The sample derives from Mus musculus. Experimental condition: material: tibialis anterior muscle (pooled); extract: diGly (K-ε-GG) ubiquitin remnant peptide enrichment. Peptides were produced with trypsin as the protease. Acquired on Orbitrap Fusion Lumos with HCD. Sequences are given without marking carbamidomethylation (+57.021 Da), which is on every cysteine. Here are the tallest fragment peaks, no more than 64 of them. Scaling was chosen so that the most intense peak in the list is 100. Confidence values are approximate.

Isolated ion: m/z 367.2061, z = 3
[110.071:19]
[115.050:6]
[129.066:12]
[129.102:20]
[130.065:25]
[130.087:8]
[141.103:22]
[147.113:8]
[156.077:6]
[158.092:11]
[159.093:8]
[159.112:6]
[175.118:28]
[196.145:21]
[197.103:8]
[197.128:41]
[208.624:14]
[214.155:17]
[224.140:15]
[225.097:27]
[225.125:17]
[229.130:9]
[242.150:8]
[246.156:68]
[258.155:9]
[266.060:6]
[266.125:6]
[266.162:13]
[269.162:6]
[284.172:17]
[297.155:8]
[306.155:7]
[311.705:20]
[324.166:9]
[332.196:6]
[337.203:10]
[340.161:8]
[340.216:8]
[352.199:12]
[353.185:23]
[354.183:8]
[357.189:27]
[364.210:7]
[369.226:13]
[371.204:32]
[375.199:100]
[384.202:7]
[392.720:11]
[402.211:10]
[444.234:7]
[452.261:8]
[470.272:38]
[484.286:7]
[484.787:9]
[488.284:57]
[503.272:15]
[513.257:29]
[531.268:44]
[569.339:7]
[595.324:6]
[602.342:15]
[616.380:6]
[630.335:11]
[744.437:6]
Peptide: RTWSVVSHK
Posterior probability: 99%
Mods: none; Calculated monoisotopic mass: 1098.5934 Da; Mass error: +2.8 ppm; Explained intensity: 30%; Bond coverage: 7 of 8; Protein's organism: Mus musculus; Residues whose order the peaks leave open: R1-T2
Fragment assignments: imm. H at 110.071 | y1-H2O at 129.102 | y1-NH3 at 130.087 | y1 at 147.113 | imm. W at 159.093 | b2 at 258.155 | y2-H2O at 266.162 | y2 at 284.172 | internal VSH-H2O at 306.155 | internal VSH at 324.166 | y3 at 371.204 | b3 at 444.234 | y4-H2O at 452.261 | y4 at 470.272 | a4 at 503.272 | b4-H2O at 513.257 | b4 at 531.268 | y5 at 569.339 | a5 at 602.342 | b5 at 630.335